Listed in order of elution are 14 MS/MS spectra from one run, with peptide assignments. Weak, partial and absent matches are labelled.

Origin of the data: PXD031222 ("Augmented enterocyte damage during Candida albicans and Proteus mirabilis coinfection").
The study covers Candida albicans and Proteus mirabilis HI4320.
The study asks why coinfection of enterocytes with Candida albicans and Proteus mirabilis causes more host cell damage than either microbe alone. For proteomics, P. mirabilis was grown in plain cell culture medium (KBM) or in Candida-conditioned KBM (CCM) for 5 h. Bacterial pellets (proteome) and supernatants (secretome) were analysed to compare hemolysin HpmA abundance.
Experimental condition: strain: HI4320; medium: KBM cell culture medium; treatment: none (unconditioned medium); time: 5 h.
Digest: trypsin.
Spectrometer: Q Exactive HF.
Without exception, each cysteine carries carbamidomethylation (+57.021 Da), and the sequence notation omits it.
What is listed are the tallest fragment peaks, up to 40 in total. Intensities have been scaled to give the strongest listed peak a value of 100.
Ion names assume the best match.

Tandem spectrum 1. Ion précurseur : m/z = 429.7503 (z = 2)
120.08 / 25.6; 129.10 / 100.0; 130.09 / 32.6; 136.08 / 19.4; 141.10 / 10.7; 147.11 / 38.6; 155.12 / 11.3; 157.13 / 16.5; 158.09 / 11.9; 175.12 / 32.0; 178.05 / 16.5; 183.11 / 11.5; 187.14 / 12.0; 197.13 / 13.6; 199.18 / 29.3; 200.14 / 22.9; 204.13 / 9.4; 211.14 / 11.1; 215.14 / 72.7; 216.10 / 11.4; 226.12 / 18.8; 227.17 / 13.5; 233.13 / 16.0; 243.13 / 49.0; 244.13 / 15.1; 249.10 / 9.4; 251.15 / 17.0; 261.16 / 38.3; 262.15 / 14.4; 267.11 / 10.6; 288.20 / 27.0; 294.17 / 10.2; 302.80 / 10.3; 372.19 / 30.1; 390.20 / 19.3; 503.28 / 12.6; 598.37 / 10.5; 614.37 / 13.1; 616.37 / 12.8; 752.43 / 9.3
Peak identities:
mz,ion
129.10,y1-H2O
215.14,a2
243.13,b2
147.11,y1
261.16,y2
130.09,y1-NH3
372.19,y3-H2O
390.20,y3
244.13,y2-NH3
616.37,y5
503.28,y4
Proposed peptide: IELIENK
Posterior probability: 90%
Modified residues: none

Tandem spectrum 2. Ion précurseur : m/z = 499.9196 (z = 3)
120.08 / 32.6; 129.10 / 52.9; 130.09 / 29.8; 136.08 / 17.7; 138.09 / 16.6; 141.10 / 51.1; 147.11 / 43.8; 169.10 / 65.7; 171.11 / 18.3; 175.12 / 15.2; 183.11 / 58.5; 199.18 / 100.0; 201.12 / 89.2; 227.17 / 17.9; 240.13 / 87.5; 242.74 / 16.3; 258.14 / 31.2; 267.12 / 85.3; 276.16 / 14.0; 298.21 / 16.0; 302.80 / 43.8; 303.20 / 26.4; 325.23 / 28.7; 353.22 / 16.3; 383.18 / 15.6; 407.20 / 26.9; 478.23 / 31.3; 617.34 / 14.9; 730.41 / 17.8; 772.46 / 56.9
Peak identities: no assignments
Proposed peptide: no peptide assigned

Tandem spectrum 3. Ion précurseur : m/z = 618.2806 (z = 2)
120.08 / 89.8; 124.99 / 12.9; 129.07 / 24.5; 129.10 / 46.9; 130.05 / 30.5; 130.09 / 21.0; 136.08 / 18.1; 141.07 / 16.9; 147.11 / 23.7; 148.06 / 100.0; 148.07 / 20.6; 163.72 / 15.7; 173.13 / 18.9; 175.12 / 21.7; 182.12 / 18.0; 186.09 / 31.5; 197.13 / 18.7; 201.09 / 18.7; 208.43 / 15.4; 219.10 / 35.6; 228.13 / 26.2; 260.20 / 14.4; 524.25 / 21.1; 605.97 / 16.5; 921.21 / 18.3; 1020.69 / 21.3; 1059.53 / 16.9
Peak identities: no assignments
Proposed peptide: no confident match

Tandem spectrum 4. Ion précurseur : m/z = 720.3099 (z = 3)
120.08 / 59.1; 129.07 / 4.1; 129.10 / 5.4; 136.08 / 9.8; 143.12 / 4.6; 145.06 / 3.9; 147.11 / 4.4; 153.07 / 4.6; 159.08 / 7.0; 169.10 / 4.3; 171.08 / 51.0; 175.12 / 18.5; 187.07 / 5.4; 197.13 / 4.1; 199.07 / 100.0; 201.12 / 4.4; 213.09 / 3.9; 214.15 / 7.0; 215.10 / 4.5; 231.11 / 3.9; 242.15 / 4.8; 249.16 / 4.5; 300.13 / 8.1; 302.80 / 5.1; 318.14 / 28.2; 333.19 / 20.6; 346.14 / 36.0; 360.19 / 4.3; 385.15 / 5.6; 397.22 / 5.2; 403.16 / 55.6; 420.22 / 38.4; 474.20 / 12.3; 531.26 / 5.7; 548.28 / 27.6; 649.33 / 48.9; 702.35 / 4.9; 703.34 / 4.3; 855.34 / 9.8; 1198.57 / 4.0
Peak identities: no assignments
Proposed peptide: no peptide assigned

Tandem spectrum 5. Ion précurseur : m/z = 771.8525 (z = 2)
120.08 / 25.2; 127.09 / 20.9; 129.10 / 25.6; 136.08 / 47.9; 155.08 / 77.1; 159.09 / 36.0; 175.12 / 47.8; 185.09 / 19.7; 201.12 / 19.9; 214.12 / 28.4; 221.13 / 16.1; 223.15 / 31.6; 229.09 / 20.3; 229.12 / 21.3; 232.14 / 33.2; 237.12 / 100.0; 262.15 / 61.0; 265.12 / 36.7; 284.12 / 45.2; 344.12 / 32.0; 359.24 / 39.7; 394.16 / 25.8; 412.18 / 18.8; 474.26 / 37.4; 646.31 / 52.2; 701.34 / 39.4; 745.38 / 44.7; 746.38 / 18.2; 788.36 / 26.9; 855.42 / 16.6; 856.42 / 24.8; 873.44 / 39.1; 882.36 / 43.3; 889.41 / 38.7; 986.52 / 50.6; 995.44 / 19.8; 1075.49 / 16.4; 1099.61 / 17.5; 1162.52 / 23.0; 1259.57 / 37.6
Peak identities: no assignments
Proposed peptide: no confident match
A peptide near this m/z would explain some peaks: VNNDLLQVGDDAIR/2 at m/z 771.40, with y1 175.12, b2 214.12, y3 359.24, y4 474.26, y6 646.31, y7 745.38, y8 873.44, y9 986.52, y10 1099.61

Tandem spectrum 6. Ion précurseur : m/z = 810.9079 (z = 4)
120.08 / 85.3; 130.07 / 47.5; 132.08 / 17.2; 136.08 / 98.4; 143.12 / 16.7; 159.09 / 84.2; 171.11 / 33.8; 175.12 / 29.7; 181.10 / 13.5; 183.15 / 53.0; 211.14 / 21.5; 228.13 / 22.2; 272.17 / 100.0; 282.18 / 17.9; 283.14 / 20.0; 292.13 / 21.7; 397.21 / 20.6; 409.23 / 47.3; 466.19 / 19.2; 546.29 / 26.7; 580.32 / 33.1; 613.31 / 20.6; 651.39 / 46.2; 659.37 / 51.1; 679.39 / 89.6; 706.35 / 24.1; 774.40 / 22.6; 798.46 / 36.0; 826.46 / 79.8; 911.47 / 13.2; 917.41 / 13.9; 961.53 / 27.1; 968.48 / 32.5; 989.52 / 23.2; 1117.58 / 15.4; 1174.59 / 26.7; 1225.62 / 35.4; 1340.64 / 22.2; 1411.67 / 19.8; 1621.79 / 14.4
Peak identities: no assignments
Proposed peptide: unidentified

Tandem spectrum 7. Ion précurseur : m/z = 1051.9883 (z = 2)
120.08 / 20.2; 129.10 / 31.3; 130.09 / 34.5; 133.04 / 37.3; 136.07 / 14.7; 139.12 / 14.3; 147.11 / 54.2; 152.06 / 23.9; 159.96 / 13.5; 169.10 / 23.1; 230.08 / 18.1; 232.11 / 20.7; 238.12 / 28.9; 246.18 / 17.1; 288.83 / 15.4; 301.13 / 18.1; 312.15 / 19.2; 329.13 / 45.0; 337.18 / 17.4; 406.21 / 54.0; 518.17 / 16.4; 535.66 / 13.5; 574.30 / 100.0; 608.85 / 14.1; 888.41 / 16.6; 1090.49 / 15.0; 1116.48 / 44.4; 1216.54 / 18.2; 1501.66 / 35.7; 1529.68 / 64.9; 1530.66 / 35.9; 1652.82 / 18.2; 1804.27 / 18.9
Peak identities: no assignments
Proposed peptide: no confident match

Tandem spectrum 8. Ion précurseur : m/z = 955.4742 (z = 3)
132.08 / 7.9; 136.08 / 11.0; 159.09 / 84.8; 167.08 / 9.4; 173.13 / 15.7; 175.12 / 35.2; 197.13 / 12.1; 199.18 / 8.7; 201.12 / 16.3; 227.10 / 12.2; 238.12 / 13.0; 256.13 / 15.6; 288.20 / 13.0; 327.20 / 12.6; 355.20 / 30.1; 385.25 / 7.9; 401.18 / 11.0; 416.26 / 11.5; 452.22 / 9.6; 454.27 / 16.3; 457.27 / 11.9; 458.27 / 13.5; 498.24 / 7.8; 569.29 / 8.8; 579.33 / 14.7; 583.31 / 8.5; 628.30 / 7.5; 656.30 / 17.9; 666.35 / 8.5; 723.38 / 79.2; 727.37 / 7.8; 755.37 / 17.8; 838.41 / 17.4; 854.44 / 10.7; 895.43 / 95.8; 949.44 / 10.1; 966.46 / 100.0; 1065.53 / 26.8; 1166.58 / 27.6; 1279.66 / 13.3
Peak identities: no assignments
Proposed peptide: none found

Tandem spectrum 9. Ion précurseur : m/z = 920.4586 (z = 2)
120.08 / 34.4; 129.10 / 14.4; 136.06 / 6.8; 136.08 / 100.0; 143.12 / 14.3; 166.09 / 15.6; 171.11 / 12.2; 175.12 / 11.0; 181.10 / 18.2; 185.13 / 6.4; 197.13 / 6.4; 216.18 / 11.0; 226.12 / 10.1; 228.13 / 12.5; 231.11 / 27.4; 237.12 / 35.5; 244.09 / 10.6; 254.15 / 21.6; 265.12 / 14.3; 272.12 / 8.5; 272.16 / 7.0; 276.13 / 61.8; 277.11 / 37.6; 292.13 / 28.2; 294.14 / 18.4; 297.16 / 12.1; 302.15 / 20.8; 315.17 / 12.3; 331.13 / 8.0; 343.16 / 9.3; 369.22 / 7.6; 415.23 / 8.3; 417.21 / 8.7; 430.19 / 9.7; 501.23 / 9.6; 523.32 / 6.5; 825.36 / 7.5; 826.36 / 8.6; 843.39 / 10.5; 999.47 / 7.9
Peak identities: no assignments
Proposed peptide: not identified

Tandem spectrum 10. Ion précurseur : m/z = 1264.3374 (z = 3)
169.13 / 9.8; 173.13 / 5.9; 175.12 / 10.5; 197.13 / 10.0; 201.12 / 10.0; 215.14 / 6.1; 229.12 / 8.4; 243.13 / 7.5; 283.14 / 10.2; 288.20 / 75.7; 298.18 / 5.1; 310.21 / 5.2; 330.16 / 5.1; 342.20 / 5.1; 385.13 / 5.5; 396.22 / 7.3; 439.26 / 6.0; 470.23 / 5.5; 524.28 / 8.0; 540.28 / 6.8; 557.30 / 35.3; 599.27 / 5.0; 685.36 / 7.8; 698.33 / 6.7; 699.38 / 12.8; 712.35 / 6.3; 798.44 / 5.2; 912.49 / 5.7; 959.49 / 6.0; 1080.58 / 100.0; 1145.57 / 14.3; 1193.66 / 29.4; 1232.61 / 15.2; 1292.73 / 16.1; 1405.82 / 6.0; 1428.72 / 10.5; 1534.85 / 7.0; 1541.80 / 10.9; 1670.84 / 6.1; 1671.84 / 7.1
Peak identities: no assignments
Proposed peptide: none found

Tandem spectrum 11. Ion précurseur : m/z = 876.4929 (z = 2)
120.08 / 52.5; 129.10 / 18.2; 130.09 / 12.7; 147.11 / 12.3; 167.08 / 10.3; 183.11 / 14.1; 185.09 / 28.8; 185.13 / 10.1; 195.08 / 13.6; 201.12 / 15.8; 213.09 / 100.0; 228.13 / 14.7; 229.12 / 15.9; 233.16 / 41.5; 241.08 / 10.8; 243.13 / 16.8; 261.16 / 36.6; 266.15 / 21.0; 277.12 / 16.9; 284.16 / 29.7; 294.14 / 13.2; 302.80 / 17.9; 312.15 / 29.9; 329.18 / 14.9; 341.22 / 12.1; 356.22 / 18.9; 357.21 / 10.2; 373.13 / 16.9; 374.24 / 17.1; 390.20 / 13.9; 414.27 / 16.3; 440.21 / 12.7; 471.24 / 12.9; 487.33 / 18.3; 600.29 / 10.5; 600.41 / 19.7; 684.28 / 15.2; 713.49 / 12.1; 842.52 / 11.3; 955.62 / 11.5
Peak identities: no assignments
Proposed peptide: no reliable match

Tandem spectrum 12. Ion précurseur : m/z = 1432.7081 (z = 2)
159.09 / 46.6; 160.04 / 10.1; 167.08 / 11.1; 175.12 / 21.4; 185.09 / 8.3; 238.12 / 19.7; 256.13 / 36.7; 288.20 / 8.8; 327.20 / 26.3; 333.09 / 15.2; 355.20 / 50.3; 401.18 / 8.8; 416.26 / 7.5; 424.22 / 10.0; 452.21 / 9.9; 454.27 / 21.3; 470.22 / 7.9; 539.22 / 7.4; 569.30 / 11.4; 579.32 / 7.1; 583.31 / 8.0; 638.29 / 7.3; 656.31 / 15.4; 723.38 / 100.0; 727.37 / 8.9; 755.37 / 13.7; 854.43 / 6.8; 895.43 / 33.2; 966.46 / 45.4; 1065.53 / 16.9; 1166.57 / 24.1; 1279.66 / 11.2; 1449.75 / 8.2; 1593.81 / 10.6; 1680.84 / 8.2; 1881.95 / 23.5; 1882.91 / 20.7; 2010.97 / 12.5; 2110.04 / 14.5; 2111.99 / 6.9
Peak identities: no assignments
Proposed peptide: unidentified

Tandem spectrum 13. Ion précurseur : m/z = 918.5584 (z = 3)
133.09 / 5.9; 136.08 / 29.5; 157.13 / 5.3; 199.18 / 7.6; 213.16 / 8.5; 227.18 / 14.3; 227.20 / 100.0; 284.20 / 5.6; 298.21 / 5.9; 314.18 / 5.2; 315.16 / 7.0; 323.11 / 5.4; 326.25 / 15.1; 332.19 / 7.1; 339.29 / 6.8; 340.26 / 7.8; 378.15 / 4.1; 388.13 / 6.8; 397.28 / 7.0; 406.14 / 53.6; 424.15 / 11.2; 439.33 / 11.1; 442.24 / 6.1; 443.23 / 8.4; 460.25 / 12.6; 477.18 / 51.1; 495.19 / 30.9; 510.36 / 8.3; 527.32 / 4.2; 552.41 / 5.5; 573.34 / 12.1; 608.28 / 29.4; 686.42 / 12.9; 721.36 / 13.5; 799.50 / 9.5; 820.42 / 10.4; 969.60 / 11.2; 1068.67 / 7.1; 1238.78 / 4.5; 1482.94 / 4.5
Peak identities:
mz,ion
136.08,imm(Y)
326.25,b3
439.33,b4
213.16,b2
Proposed peptide: IVIIYNIVTLAKLPTDIVNIKANSK
Posterior probability: 30%

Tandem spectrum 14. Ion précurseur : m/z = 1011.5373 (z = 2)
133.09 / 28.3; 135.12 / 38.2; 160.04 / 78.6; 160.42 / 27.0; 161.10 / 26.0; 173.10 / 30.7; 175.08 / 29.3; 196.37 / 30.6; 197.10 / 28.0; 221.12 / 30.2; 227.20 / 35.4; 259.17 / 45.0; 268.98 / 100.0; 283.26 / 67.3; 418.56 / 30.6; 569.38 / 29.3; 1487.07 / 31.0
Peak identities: no assignments
Proposed peptide: not identified